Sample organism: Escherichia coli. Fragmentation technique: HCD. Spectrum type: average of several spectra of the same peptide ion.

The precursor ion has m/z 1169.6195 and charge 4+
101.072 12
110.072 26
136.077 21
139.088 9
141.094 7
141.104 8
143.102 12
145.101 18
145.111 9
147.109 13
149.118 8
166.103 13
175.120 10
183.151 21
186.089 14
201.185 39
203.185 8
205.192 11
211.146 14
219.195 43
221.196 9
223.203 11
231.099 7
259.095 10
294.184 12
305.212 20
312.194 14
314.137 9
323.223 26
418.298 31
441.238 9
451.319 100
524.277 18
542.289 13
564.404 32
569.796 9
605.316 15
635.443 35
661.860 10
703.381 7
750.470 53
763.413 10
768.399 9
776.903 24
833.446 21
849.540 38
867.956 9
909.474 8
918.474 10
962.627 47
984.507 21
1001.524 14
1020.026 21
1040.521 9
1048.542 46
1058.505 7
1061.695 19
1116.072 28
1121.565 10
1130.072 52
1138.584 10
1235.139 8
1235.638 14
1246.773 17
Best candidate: [iTRAQ8plex]-ISEETHHALTELSTNAGYPITETLSGSGDLGQVLVDAIK[iTRAQ8plex]
Conf.: 0.99
Also possible: none
PTMs: an iTRAQ 8-plex tag on the N-terminus and an iTRAQ 8-plex tag on K39 | Elemental formula: C190[13C]14H332N52[15N]2O70 | Theoretical neutral mass: 4674.4490 Da | Backbone bonds with an ion: 21 of 38 | From protein: Universal stress protein A (uspA, P0AED0) | Location: 62-100 | Protein's organism: Escherichia coli | Order taken from the database: S2-E4, T5-H6, T10-E11, S13-N15, P19-I20, T21-L30, G31-Q32
Annotation: y1+ = 451.319, y2+ = 564.404, y3+ = 635.443, y4+ = 750.470, y5+ = 849.540, y6+ = 962.627, y7+ = 1061.695, y9+ = 1246.773, b1+ = 418.298, b4+ = 763.413, b6+ = 1001.524, b7+ = 1138.584, b7++ = 569.796, b8++ = 605.316, b9++ = 661.860, b11++ = 776.903, b12++ = 833.446, b15++ = 984.507, b16++ = 1020.026, b17++ = 1048.542, b18++ = 1130.072, b20++ = 1235.139, b10-H2O++ = 703.381, b13-H2O++ = 867.956, b14-H2O++ = 918.474, b18-NH3++ = 1121.565, int PI-CO = 183.151, int NA = 186.089, int PI = 211.146, int ET = 231.099, int EE = 259.095, int PIT-H2O = 294.184, int PIT = 312.194, int PITE = 441.238, int PITET = 542.289, imm Q = 101.072, imm H = 110.072, imm Y = 136.077, whole tag = 305.212, b20++ M+1 = 1235.638